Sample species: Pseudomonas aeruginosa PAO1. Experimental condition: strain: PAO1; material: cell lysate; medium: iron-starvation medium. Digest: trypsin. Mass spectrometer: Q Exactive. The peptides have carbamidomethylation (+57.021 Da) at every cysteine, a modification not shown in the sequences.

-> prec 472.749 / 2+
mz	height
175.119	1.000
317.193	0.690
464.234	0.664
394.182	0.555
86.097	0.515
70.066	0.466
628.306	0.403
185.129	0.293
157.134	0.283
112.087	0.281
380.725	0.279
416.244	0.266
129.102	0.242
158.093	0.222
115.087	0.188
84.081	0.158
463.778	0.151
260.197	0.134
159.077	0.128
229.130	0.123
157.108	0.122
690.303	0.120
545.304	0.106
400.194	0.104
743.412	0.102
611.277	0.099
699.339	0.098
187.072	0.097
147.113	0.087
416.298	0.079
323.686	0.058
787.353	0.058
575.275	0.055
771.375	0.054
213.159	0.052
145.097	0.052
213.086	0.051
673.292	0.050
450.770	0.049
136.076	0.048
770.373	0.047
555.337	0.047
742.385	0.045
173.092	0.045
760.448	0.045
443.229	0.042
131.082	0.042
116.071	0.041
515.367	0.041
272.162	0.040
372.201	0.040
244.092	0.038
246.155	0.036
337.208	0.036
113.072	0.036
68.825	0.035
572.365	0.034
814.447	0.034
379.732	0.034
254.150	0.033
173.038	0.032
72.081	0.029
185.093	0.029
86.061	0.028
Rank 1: RNELDAAR, 0.99
PTMs: none
Matched intensity: 52%
Backbone bonds with an ion: 4 of 7
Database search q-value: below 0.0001
Source protein: NAD-specific glutamate dehydrogenase (gdhB, Q9HZE0)
Observed mass: 943.483 Da
Residues the ladder does not order: R1-E3, L4-D5
Annotated peaks: [(86.10, "imm. L/I"), (112.09, "imm. R-NH3"), (157.11, "y1-H2O"), (158.09, "y1-NH3"), (159.08, "internal DA-CO"), (175.12, "y1"), (187.07, "internal DA"), (229.13, "y2-NH3"), (244.09, "internal NE"), (246.16, "y2"), (317.19, "y3"), (372.20, "a3"), (400.19, "b3"), (464.23, "prec-NH3²⁺"), (545.30, "y5"), (611.28, "b5-NH3"), (628.31, "b5"), (699.34, "b6"), (742.39, "a7"), (770.37, "b7"), (771.38, "y7-NH3")]